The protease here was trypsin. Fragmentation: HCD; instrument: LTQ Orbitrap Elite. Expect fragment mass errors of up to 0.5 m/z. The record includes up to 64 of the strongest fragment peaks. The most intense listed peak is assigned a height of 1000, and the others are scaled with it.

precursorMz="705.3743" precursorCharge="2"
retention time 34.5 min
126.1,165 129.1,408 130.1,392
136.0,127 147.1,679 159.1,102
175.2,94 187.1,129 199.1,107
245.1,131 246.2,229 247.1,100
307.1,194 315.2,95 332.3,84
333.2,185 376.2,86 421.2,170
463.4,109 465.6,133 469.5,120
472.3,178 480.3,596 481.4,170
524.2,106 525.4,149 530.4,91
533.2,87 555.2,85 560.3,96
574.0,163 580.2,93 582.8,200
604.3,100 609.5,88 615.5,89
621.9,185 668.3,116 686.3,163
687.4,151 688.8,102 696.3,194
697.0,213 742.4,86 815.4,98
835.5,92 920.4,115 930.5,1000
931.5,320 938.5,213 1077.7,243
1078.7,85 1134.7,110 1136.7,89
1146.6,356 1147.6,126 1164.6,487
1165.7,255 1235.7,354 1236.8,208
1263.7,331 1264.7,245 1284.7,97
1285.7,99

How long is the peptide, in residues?
It has 12 residues.

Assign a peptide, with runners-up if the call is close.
{"VSERPVFDFSVK": "very strong"}

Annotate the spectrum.
930.5: b8; 147.1: y1; 480.3: y4; 1164.6: b10; 129.1: y1-H2O; 1146.6: b10-H2O; 1235.7: a11; 1263.7: b11; 931.5: b8 iso1; 1165.7: b10 iso1; 1264.7: b11 iso1; 1077.7: b9; 246.2: y2; 938.5: y8; 696.3: p-H2O(2+); 333.2: y3; 472.3: b4; 481.4: y4 iso1; 187.1: b2; 1147.6: b10-H2O iso1; 668.3: b6; 159.1: a2; 815.4: b7; 315.2: y3-H2O; 742.4: y6; 1078.7: b9 iso1

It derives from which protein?
S-layer domain protein (Ccel_3019, B8I8X9, Ruminiclostridium cellulolyticum), residues 345 to 356.

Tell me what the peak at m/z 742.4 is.
The ion observed at m/z 742.4 is y6. It represents the last 6 residues (FDFSVK), charge 1+.

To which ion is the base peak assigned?
The annotation at m/z 930.5 is b8, which stands for the first 8 residues (VSERPVFD), charge 1+.